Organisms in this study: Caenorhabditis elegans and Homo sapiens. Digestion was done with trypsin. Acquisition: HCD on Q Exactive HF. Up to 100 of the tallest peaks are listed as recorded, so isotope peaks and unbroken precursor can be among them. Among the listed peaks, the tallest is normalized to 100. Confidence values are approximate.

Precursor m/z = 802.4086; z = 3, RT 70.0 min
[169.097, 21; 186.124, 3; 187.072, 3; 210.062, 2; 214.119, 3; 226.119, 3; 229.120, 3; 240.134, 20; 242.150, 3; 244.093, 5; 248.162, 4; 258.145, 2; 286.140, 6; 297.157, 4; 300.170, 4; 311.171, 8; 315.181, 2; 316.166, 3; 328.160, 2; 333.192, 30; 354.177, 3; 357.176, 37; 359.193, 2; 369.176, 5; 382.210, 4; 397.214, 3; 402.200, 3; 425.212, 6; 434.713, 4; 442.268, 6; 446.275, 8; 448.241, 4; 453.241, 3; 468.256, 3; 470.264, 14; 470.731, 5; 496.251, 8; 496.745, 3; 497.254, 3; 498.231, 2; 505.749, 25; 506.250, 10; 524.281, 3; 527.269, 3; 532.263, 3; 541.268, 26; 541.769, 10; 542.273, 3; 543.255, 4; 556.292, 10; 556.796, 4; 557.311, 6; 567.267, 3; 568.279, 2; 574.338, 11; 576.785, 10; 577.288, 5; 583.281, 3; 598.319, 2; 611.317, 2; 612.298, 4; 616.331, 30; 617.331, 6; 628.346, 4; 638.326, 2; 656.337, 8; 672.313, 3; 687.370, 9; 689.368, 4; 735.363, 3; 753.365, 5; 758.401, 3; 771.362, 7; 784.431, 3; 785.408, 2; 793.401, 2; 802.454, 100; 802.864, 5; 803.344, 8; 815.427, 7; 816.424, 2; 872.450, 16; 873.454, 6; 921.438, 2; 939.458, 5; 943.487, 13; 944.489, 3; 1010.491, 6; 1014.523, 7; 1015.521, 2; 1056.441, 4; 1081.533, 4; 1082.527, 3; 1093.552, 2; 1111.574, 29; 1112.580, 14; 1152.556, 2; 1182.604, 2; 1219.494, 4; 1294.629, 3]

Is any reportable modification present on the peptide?
No.

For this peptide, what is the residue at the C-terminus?
Residue: lysine (K).

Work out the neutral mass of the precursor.
The neutral mass is 2404.204 Da, from (m/z − 1.00728) × 3.

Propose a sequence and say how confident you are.
VSSGAGSGPAPAAAAAAPAAGGAAPAAETK
ID confidence: 0.99
Competing matches: none found

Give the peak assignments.
y6 at 616.331, y13 at 1111.574, b2-H2O at 169.097, int(APA) at 240.134, y10 at 872.450, y13 isotope at 1112.580, y11 at 943.487, y13^2+ at 556.292, y7 at 687.370, int(APAA) at 311.171, b10 at 771.362, y9 at 815.427, y12 at 1014.523, y6 isotope at 617.331, y10 isotope at 873.454, int(PAAGGA) at 425.212, b13 at 1010.491, b12 at 939.458, int(PAAE) at 369.176, y13^2+ isotope at 556.796, b14 at 1081.533, y4 at 448.241, int(PAAG) at 297.157, y2 at 248.162, y17-H2O^2+ at 689.368, int(PAAAA) at 382.210, y11 isotope at 944.489, y8 at 758.401, b5 at 402.200, int(GPA) at 226.119, b17 at 1294.629, int(PAAGG) at 354.177, b14 isotope at 1082.527, int(AAA) at 214.119, b15 at 1152.556, b12-H2O at 921.438, y3-H2O at 359.193, y6-H2O at 598.319, y9 isotope at 816.424, y14 at 1182.604, y12 isotope at 1015.521